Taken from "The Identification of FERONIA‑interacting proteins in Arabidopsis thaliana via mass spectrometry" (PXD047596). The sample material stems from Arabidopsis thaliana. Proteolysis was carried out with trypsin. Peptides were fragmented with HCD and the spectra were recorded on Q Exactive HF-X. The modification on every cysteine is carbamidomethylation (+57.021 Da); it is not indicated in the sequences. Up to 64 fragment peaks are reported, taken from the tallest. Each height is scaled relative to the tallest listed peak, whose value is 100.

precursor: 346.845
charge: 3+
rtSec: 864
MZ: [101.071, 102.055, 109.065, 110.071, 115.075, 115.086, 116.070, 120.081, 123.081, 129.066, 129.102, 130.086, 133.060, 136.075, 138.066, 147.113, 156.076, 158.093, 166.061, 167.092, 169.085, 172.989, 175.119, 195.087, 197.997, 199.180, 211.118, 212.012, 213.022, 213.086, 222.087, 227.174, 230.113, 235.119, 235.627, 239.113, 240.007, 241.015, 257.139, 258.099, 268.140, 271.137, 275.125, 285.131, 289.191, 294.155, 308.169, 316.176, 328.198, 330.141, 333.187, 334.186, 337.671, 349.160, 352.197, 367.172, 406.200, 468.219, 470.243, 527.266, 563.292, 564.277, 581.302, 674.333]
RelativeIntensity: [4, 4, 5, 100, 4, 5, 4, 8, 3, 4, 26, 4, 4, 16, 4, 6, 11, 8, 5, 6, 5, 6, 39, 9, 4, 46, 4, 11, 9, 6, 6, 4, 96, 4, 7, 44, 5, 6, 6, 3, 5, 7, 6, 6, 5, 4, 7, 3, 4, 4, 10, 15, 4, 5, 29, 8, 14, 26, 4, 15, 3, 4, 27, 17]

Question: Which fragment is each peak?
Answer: {"y1": 175.119, "y3": 333.187, "y4": 470.243, "y4^2": 235.627, "y5": 527.266, "y6": 674.333, "y6^2": 337.671, "y7^2": 406.200, "y7^3": 271.137, "b2": 129.066, "y1-NH3": 158.093, "a2": 101.071, "int GVH": 294.155, "Imm-H": 110.071, "Imm-F": 120.081}

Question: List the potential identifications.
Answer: {"AGVHFGHGTR": "very strong, 99%"}